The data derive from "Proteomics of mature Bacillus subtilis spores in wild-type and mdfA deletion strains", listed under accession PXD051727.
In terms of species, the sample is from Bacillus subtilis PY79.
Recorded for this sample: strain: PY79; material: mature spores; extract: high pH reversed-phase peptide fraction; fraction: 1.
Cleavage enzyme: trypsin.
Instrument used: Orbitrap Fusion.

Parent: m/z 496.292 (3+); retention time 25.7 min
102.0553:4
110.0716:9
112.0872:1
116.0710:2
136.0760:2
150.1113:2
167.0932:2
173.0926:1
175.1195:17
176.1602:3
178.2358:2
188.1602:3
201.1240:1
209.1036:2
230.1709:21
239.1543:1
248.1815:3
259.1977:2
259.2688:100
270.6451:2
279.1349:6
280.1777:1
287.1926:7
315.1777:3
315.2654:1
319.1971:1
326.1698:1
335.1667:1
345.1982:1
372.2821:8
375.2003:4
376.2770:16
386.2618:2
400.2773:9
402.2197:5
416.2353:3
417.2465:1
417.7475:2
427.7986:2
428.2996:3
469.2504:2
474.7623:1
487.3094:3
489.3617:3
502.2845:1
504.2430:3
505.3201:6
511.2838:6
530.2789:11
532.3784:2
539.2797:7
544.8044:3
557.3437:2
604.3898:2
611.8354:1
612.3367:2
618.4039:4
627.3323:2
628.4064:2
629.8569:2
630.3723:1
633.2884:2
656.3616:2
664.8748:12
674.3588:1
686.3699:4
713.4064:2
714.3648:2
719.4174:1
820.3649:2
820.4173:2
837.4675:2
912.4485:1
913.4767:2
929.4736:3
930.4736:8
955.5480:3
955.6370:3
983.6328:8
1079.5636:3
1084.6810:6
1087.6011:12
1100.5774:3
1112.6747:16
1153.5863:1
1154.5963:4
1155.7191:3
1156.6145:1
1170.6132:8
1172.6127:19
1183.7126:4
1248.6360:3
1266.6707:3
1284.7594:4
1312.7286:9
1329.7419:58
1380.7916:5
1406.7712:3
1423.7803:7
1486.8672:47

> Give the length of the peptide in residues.
The peptide is 9 residues long.

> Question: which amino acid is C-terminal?
It is arginine (R).

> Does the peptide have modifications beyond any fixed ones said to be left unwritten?
Yes, the peptide bears a TMT 6/10/11-plex tag on the N-terminus and a TMT 6/10/11-plex tag on K4.

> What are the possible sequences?
(+229.16)-GIPK(+229.16)EEAER 99%

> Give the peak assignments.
{"1486.8672": "precursor", "230.1709": "tag ion", "175.1195": "y1", "1112.6747": "b6", "1087.6011": "y7", "400.2773": "b2", "372.2821": "a2", "983.6328": "b5", "287.1926": "b1", "1084.6810": "a6", "1183.7126": "b7", "102.0553": "imm. E", "375.2003": "y3", "504.2430": "y4", "955.6370": "a5", "1155.7191": "a7", "427.7986": "b4²⁺", "633.2884": "y5", "259.1977": "a1", "112.0872": "imm. R-NH3"}

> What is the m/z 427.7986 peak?
The signal at m/z 427.7986 corresponds to b4²⁺, namely the first 4 residues (GIPK), charge 2+.

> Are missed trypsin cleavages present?
After K4; 1 in total.

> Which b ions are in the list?
b1, b2, b4, b5, b6 and b7.